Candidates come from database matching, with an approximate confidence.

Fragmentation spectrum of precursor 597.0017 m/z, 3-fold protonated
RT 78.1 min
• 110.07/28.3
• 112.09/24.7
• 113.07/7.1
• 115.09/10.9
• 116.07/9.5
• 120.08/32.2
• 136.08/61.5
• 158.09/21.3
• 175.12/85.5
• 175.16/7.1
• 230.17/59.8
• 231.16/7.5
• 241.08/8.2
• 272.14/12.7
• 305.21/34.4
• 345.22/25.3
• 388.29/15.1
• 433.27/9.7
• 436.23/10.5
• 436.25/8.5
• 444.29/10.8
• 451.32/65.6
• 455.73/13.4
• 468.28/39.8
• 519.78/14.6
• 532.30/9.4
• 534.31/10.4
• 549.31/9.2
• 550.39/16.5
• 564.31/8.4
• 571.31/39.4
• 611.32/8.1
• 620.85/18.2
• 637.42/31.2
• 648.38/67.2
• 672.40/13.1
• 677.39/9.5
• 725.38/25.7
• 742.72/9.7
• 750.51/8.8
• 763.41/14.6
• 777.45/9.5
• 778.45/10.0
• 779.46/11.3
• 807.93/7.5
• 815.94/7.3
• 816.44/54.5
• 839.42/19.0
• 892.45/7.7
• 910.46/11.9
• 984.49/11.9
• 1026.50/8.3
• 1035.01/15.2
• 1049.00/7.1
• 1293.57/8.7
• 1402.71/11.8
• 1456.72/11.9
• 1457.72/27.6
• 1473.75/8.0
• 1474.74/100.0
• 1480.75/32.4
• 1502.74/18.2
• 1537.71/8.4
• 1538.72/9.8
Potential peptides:
1. [TMTpro]-C[Carbamidomethyl]K[TMTpro]EDVIFNR	high, 99%
Modifications: a TMTpro tag on the N-terminus, carbamidomethylation on C1 and a TMTpro tag on K2; Molecular formula: C66[13C]14H131N17[15N]4O22S; Theoretical neutral mass: 1787.9849 Da; Error: -0.9 ppm; Intensity explained: 29%; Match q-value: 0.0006; Species: Homo sapiens; Order not shown by the fragments: C1-K2, F7-N8
Annotated peaks: [(112.09, "Imm-R-NH3"), (120.08, "Imm-F"), (158.09, "y1-NH3"), (175.12, "y1"), (272.14, "y2-NH3"), (305.21, "tag ion"), (436.23, "y3"), (549.31, "y4"), (571.31, "b4^2"), (620.85, "b5^2"), (648.38, "y5"), (677.39, "b6^2"), (763.41, "y6"), (892.45, "y7")]

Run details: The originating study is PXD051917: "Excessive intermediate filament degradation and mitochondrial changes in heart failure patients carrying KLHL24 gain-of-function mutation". Species sampled: Homo sapiens. enzyme=trypsin. The mass spectrometer used was Orbitrap Exploris 480, with HCD as the fragmentation method.